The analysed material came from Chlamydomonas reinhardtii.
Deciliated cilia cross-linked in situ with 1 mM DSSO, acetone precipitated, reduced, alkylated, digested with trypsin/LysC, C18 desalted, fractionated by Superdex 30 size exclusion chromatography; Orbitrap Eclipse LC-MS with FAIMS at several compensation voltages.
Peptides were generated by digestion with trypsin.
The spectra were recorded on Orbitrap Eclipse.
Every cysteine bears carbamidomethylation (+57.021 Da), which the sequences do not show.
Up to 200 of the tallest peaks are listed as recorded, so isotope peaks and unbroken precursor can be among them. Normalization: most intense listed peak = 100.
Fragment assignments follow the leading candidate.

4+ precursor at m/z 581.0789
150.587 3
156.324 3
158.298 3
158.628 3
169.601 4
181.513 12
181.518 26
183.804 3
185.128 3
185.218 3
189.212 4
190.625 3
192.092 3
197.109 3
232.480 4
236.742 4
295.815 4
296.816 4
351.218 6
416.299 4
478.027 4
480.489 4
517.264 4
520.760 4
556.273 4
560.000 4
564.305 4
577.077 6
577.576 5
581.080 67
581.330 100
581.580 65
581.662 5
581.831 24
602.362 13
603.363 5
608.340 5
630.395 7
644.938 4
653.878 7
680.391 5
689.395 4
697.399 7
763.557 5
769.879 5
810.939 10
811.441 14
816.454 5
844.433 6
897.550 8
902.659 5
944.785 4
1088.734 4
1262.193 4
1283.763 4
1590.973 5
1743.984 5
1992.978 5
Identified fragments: 416.30 y3 +LRK, 602.36 y5 +DA, 351.22 y6(2+) +V, 816.45 y7 +D, 608.34 y11(2+), 653.88 b12(2+), 689.40 b13(2+) +A, 810.94 b15(2+) +QD, 680.39 b13-H2O(2+), 581.08 p(4+), 581.33 p(4+)+i, 581.58 p(4+)+2i, 581.83 p(4+)+3i, 603.36 y5+i, 811.44 b15(2+)+i
Candidate: GPRPLKETVQTVAQDVDALRK
ID confidence: 0.90
Could also be: n/a
Mods: none
Chemical formula: C100H173N31O32
Monoisotopic mass: 2320.2863 Da
Explained intensity: 61%
Bonds covered: 7 of 20
Protein's organism: Chlamydomonas reinhardtii
Precursor neutral mass: 2320.286 Da
Order not fixed by the main ion series: G1-Q10, T11-V12, D17-A18, L19-K21